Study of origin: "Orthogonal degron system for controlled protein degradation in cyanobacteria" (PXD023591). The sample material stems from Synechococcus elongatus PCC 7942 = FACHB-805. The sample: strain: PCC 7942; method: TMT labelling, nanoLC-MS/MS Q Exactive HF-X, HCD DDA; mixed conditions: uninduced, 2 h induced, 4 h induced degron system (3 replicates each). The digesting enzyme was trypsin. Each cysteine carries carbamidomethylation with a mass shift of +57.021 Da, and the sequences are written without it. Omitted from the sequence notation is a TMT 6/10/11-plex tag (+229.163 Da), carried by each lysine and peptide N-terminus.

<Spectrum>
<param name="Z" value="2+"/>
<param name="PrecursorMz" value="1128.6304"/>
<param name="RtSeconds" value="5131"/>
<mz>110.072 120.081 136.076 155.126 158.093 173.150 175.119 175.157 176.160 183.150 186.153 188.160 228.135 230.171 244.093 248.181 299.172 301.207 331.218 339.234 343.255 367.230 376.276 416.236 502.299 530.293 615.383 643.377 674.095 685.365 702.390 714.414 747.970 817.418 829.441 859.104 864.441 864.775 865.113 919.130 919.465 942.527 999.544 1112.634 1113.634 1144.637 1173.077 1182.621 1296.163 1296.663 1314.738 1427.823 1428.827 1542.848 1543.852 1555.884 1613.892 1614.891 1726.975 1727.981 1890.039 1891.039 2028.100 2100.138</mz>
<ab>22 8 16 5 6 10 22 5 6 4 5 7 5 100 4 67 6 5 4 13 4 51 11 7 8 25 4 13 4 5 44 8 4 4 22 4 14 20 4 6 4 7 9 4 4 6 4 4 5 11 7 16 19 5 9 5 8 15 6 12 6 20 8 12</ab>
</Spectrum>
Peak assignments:
175.119: y1
702.390: y7
817.418: y8
1144.637: y11
1314.738: y13
1427.823: y14
1542.848: y15
1613.892: y16
1726.975: y17
1890.039: y18
367.230: b1
530.293: b2
643.377: b3
714.414: b4
829.441: b5
942.527: b6
999.544: b7
1112.634: b8
158.093: y1-NH3
685.365: y7-NH3
339.234: a1
502.299: a2
615.383: a3
228.135: internal GGI
244.093: internal DQ
299.172: internal AGGI
110.072: immonium H
136.076: immonium Y
230.171: intact tag
1113.634: b8 isotope
1428.827: y14 isotope
1543.852: y15 isotope
1727.981: y17 isotope
Proposed sequence: HYLADLGITLIDQAGGITR
Certainty: 99%
Modifications: only the fixed ones
Calculated monoisotopic mass: 2255.2477 Da
Precursor error: -0.6 ppm
Share of listed intensity explained: 63%
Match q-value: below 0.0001
Source protein: Cysteine--tRNA ligase (cysS, Q31MM7)
Position in protein: 456-474
Observed mass: 2255.246 Da
Order not shown by the fragments: T9-I11, Q13-T18